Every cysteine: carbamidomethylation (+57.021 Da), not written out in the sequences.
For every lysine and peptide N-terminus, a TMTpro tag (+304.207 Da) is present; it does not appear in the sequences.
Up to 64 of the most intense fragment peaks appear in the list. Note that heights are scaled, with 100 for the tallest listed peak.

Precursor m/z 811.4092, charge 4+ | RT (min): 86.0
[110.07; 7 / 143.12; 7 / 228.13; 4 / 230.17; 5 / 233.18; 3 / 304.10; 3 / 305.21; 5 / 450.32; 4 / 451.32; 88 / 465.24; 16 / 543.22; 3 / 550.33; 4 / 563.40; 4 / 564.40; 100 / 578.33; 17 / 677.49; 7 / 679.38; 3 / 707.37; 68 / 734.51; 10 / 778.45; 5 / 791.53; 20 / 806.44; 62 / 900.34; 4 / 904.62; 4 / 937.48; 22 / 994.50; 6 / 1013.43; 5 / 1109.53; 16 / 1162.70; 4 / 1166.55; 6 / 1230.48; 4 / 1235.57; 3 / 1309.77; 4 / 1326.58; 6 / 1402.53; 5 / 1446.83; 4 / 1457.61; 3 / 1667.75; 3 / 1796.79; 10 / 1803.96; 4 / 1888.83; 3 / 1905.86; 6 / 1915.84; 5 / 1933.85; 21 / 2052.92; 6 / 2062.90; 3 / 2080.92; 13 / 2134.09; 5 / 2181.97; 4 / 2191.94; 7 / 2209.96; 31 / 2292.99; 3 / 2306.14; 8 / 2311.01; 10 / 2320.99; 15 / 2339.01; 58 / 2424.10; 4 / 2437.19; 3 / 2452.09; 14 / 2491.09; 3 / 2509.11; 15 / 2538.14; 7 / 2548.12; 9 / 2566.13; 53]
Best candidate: CIEVMGDGCLNNEHFEELGGILK
P(correct): 99%
Mods: only the fixed ones
Formula: C127[13C]14H226N32[15N]4O44S3
Precursor mass error: +0.3 ppm
Protein: Importin 5 (Ipo5, A0ABK0LAL4)
Organism: Rattus norvegicus
Stretches of unproven order: none
Peaks accounted for:
[110.07; 7 = imm. H / 143.12; 7 = ? / 228.13; 4 = int LN / 230.17; 5 = ? / 233.18; 3 = ? / 304.10; 3 = int MGD / 305.21; 5 = whole tag / 450.32; 4 = ? / 451.32; 88 = y1 / 465.24; 16 = b1 / 543.22; 3 = int EHFE / 550.33; 4 = a2 / 563.40; 4 = ? / 564.40; 100 = y2 / 578.33; 17 = b2 / 677.49; 7 = y3 / 679.38; 3 = a3 / 707.37; 68 = b3 / 734.51; 10 = y4 / 778.45; 5 = a4 / 791.53; 20 = y5 / 806.44; 62 = b4 / 900.34; 4 = ? / 904.62; 4 = y6 / 937.48; 22 = b5 / 994.50; 6 = b6 / 1013.43; 5 = ? / 1109.53; 16 = b7 / 1162.70; 4 = y8 / 1166.55; 6 = b8 / 1230.48; 4 = ? / 1235.57; 3 = ? / 1309.77; 4 = y9 / 1326.58; 6 = b9 / 1402.53; 5 = ? / 1446.83; 4 = y10 / 1457.61; 3 = ? / 1667.75; 3 = b12 / 1796.79; 10 = b13 / 1803.96; 4 = y13 / 1888.83; 3 = ? / 1905.86; 6 = a14 / 1915.84; 5 = b14-18 / 1933.85; 21 = b14 / 2052.92; 6 = a15 / 2062.90; 3 = b15-18 / 2080.92; 13 = b15 / 2134.09; 5 = y16 / 2181.97; 4 = a16 / 2191.94; 7 = b16-18 / 2209.96; 31 = b16 / 2292.99; 3 = ? / 2306.14; 8 = y18 / 2311.01; 10 = a17 / 2320.99; 15 = b17-18 / 2339.01; 58 = b17 / 2424.10; 4 = a18 / 2437.19; 3 = y19 / 2452.09; 14 = b18 / 2491.09; 3 = b19-18 / 2509.11; 15 = b19 / 2538.14; 7 = a20 / 2548.12; 9 = b20-18 / 2566.13; 53 = b20]

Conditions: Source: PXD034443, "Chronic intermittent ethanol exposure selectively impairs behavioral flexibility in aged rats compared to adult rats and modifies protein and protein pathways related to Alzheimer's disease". Sample organism: Rattus norvegicus. Proteins were digested with trypsin. Data acquired on Q Exactive HF.